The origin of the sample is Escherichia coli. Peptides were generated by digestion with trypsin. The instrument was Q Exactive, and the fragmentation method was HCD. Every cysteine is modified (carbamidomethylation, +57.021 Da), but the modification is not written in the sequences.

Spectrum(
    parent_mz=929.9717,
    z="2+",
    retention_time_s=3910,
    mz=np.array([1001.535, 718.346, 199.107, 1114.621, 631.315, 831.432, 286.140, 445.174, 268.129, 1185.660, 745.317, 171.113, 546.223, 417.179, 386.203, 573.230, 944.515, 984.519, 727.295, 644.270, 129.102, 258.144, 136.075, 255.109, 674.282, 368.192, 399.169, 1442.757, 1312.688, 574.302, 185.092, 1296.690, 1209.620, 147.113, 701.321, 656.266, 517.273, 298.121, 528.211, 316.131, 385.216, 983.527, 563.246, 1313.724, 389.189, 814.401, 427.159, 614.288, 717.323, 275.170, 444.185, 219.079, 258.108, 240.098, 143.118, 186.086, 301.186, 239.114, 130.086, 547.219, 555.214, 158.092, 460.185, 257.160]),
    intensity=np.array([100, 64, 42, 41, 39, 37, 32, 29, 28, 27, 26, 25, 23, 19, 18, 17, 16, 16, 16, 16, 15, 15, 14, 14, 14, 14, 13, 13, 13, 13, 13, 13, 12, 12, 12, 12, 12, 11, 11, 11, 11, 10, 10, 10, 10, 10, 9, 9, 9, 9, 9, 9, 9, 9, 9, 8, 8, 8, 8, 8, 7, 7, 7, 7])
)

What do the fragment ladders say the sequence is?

Precursor m/z 929.9717, charge 2+, neutral mass 1857.929 Da.

Reading from the C-terminal end, the y series starts at water plus a proton (19.018):
y1 147.113: +128.095 = K
y2 275.170: +128.057 = Q
y4 517.273: +242.103 = a gap that may be N + Q (this step gives no order)
y(n) 631.315: +114.042 = possibly N, or G + G
y(n) 718.346: +87.031 = S
y(n) 831.432: +113.086 = L/I
y(n) 944.515: +113.083 = L/I
y(n) 1001.535: +57.020 = G
y(n) 1114.621: +113.086 = L/I
y(n) 1185.660: +71.039 = A
y(n) 1313.724: +128.064 = Q
y(n) 1442.757: +129.033 = E
Beyond the last y ion, up to the whole peptide (MH+): 416.18 = a gap (residues unknown)

Reading the b ions from the N-terminus, with a proton (1.007) as the start:
b2 199.107: +198.100 = a gap that may be P + T (this step gives no order)
b3 286.140: +87.033 = S
b4 417.179: +131.039 = M
b5 546.223: +129.044 = E
b6 674.282: +128.059 = Q
b7 745.317: +71.035 = A

From these steps alone: [198.100 Da]SMEQALGLLS[114.042 Da][242.103 Da]QK. Each L may be isoleucine.

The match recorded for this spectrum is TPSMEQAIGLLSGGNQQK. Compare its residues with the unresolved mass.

- TP: calculated 198.100, observed 198.100
- GG: calculated 114.043, observed 114.042
- NQ: calculated 242.102, observed 242.103
The whole peptide comes to 1857.925 Da, against 1857.929 measured.

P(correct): 99%
Peak labels: 1001.535 [y10], 718.346 [y7], 199.107 [b2], 1114.621 [y11], 631.315 [y6], 831.432 [y8], 286.140 [b3], 445.174 [internal-PSME], 268.129 [b3-18], 1185.660 [y12], 745.317 [b7], 171.113 [a2], 546.223 [b5], 417.179 [b4], 386.203 [y3-17], 573.230 [internal-PSMEQ], 944.515 [y9], 984.519 [y10-17], 644.270 [internal-PSMEQA], 129.102 [y1-18], 258.144 [a3], 674.282 [b6], 399.169 [b4-18], 1442.757 [y14], 185.092 [internal-PS], 1296.690 [y13-17], 147.113 [y1], 701.321 [y7-17], 656.266 [b6-18], 517.273 [y4], 298.121 [internal-PSM-18], 528.211 [b5-18], 316.131 [internal-PSM], 983.527 [y10-18], 1313.724 [y13], 814.401 [y8-17], 614.288 [y6-17], 717.323 [a7], 275.170 [y2], 219.079 [internal-SM], 258.108 [internal-EQ], 240.098 [internal-EQ-18], 130.086 [y1-17], 460.185 [internal-MEQA], 257.160 [y2-18]